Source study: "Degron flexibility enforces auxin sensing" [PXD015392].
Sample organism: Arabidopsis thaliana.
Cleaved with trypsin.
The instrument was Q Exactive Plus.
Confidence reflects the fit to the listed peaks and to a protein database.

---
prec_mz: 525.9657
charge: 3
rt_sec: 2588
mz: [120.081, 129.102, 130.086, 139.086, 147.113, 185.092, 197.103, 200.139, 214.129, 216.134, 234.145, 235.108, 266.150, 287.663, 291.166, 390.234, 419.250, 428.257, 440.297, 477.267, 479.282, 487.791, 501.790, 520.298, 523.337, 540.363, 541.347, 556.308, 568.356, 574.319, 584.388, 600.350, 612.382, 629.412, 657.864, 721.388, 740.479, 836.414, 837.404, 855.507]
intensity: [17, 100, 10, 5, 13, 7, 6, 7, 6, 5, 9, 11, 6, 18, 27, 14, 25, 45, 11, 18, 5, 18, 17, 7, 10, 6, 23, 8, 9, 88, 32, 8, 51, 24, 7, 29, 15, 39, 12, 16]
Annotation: y1 147.113 | y2 234.145 | y3 291.166 | y4 390.234 | y5 477.267 | y6 574.319 | y6++ 287.663 | y7 721.388 | y8 836.414 | b2 214.129 | b4 440.297 | b5 541.347 | b6 612.382 | b7 740.479 | b8 855.507 | b8++ 428.257 | b9++ 501.790 | y1-H2O 129.102 | y1-NH3 130.086 | y2-H2O 216.134 | y6-H2O 556.308 | b2-NH3 197.103 | b5-H2O 523.337 | b8-H2O++ 419.250 | a6 584.388 | internal PS 185.092 | internal AK 200.139 | immonium F 120.081
Top hit: GRILTAKDFPSVGSK
Reliability: favoured
Not ruled out: GRLLTAKDFPSVGSK - outside chance